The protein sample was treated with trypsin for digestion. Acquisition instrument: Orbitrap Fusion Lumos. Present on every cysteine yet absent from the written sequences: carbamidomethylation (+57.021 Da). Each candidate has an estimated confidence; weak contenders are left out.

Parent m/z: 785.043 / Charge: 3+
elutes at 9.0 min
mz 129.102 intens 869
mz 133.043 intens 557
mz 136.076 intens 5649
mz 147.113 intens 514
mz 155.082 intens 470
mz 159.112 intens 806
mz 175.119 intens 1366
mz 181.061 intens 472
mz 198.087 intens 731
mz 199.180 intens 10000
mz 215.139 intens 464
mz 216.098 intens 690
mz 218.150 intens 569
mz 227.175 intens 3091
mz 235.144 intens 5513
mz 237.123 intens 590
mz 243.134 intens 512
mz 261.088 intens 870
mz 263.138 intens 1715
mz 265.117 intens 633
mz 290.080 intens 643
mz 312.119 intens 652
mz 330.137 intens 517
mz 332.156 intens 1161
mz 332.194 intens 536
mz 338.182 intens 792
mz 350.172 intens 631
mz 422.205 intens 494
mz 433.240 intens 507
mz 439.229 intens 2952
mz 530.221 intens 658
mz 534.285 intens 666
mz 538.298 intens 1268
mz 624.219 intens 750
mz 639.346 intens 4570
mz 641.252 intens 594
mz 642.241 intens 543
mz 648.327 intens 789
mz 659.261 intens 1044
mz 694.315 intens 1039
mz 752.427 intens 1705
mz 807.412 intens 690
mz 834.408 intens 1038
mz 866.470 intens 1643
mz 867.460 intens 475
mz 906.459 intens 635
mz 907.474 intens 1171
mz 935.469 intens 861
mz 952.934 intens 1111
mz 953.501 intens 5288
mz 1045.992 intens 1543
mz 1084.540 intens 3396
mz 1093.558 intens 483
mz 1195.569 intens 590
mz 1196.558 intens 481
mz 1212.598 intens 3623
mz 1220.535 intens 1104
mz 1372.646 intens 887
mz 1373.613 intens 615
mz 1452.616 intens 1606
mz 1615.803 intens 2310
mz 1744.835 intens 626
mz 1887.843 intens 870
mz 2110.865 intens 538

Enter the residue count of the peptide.
Peptide length = 20 residues.

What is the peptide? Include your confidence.
1. YVSVCEGPLKEQEWNTTNAK 99%

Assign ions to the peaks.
{"y1-H2O": 129.102, "immonium C(cam)": 133.043, "immonium Y": 136.076, "y1": 147.113, "y2": 218.150, "a2": 235.144, "b2": 263.138, "b3-H2O": 332.156, "y3": 332.194, "b3": 350.172, "y4": 433.240, "y5": 534.285, "y6": 648.327, "y7": 834.408, "y16²⁺": 952.934, "y18²⁺": 1045.992, "b12-H2O": 1372.646, "y14": 1615.803, "y15": 1744.835, "y16-NH3": 1887.843}

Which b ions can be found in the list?
b2 and b3.

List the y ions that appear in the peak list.
y1, y2, y3, y4, y5, y6, y7, y14, y15, y16 and y18.

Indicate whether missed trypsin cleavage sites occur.
n = 1; after K10.

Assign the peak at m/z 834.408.
The peak at m/z 834.408 belongs to y7, i.e. the last 7 residues (WNTTNAK), charge 1+.